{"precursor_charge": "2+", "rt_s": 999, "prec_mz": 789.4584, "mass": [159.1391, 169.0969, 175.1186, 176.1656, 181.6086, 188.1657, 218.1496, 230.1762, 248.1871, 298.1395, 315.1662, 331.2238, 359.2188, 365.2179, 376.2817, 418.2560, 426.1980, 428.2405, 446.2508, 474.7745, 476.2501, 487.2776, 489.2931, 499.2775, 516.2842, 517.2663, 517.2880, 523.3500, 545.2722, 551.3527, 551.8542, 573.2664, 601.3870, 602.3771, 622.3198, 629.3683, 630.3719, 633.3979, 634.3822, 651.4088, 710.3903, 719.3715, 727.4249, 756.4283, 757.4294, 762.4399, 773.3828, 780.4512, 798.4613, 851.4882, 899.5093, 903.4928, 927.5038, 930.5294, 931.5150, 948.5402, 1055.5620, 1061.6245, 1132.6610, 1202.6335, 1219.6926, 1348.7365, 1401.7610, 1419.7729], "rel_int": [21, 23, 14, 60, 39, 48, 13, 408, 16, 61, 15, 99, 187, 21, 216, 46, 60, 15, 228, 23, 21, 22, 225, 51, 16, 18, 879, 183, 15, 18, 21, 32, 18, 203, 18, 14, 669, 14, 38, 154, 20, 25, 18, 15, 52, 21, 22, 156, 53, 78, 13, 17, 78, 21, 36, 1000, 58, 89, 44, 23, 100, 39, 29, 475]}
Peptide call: [+229.1629]-ESAIPAEQFK[+229.1629]
ID confidence: 0.99
Also possible: -
Modifications: a TMT 6/10/11-plex tag on the N-terminus and a TMT 6/10/11-plex tag on K10; Formula: C66[13C]8H118N14[15N]2O21; Precursor mass error: +9.9 ppm; Share of listed intensity explained: 77%; Residues whose order the peaks leave open: none
Annotated peaks:
169.10: internal PA
298.14: internal PAE
331.22: a_1
359.22: b_1
376.28: y_1
418.26: a_2
426.20: internal PAEQ
428.24: b_2-H2O
446.25: b_2
474.77: y_6++
489.29: a_3
499.28: b_3-H2O
517.29: b_3
523.35: y_2
573.27: internal PAEQF
602.38: a_4
630.37: b_4
633.40: y_3-H2O
634.38: y_3-NH3
651.41: y_3
727.42: b_5
762.44: y_4-H2O
780.45: y_4
798.46: b_6
851.49: y_5
899.51: a_7
927.50: b_7
930.53: y_6-H2O
931.52: y_6-NH3
948.54: y_6
1055.56: b_8
1061.62: y_7
1132.66: y_8
1202.63: b_9
1219.69: y_9

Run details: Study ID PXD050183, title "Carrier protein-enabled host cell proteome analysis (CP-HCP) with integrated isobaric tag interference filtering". The specimen is from Escherichia coli. Recorded for this sample: strain: DH5-alpha; material: cell lysate digest; medium: LB broth. Protein digestion was performed with trypsin. Run on Orbitrap Fusion, fragmented with HCD.